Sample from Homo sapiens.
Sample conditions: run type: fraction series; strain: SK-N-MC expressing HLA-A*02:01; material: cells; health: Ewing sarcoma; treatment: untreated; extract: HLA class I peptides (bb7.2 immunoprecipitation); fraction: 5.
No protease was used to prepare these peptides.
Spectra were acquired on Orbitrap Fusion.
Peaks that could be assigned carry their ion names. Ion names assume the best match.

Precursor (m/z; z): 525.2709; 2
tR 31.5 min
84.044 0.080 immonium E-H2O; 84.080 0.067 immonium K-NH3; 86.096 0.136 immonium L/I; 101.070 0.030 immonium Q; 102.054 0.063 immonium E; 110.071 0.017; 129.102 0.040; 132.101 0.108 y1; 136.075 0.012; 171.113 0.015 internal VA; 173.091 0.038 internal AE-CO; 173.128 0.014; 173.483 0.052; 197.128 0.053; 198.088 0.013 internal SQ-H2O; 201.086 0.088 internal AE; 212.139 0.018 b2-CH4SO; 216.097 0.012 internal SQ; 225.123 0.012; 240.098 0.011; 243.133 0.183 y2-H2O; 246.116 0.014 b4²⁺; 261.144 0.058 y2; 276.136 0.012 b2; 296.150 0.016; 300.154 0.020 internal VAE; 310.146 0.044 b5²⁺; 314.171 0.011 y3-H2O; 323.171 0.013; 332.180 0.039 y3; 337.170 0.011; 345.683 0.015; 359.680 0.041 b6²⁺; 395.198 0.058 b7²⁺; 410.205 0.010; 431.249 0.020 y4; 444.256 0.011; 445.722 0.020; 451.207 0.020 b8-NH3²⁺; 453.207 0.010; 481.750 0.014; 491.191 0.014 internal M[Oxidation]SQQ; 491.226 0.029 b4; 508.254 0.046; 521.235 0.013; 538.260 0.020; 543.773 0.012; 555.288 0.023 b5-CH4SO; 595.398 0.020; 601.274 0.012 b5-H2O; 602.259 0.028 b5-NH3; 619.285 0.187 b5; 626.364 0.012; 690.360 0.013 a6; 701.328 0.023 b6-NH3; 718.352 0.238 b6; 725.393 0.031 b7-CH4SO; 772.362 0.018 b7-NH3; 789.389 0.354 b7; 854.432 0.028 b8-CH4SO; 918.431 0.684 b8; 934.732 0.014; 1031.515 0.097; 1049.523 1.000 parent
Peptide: KM[Oxidation]SQQVAEL
Probability correct: 0.99
Monoisotopic mass: 1048.5223 Da
Error: +4.7 ppm
Explained intensity: 87%
Protein match: Nesprin-1 (SYNE1, Q8NF91)
Position in protein: 5601-5609
Protein's organism: Homo sapiens
Measured neutral mass: 1048.527 Da
Order not fixed by the main ion series: K1-M2, S3-Q4